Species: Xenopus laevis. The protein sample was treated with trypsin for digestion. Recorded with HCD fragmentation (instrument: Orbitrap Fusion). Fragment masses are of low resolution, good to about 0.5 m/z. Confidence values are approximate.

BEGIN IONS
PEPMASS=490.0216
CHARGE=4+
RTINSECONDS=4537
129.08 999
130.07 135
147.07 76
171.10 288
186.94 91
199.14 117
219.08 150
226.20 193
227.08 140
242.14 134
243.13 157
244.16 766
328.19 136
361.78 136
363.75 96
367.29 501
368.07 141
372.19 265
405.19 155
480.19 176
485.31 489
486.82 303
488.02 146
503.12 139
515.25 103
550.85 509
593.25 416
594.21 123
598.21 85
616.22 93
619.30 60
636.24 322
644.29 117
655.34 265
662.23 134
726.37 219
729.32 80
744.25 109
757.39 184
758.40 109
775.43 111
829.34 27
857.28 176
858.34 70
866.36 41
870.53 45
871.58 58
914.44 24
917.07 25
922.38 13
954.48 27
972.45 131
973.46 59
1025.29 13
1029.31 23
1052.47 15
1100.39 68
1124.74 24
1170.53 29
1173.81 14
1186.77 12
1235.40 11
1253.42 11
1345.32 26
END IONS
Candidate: LPFNGITNQDLIEEIIK (highly likely, 90%)
Modified residues: none | Chemical formula: C89H145N21O28 | Explained intensity: 30% | Bond coverage: 3 of 16 | Precursor neutral mass: 1956.057 Da | Residues the ladder does not order: L1-Q9, D10-L11, I12-I16
Labelled peaks: 129.08 = y1-H2O, 147.07 = y1, 242.14 = y2-H2O, 243.13 = y2-NH3, 486.82 = y8++, 550.85 = y9++ or b10++, 598.21 = b11-H2O++, 726.37 = b7-NH3 or y6-H2O, 744.25 = y6, 857.28 = b8 or y7, 954.48 = y8-H2O, 972.45 = y8, 973.46 = y8 iso1